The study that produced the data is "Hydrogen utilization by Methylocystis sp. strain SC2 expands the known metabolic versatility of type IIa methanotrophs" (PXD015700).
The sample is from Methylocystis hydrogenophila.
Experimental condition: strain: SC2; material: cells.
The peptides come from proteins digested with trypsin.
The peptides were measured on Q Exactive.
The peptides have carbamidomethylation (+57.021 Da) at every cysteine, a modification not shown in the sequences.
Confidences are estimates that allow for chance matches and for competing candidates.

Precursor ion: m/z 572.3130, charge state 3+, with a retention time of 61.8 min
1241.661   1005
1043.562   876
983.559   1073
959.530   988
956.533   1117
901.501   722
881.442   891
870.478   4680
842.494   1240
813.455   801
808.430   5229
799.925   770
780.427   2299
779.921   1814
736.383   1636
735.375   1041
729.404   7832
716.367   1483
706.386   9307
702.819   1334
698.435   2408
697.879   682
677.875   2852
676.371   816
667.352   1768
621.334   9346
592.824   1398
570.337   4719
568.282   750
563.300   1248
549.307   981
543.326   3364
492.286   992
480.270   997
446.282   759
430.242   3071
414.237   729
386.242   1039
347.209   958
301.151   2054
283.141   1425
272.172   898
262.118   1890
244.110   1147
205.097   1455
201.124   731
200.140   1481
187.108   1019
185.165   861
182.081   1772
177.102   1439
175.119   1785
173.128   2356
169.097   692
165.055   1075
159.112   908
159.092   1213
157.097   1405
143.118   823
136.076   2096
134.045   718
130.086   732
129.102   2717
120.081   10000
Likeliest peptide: VGFGLGSNLGDKPANIR 99%
Theoretical neutral mass: 1713.9162 Da | Intensity explained: 59% | Cleavages seen: 13 of 16 | Neutral mass: 1713.917 Da | Order not shown by the fragments: P13-I16
Labelled peaks:
ion	m/z
y1	175.119
y5	570.337
y6	698.435
y7	813.455
y8	870.478
y9	983.559
y9++	492.286
y10++	549.307
y11++	592.824
y12	1241.661
y12++	621.334
y13++	677.875
y14++	706.386
y15++	779.921
y16++	808.430
b2	157.097
y14-NH3++	697.879
y16-NH3++	799.925
a2	129.102
internal PA	169.097
internal GF-CO	177.102
internal GF	205.097
internal GFG	262.118
internal PAN	283.141
internal GDK	301.151
internal LGDK	414.237
immonium F	120.081
y15++ M+1	780.427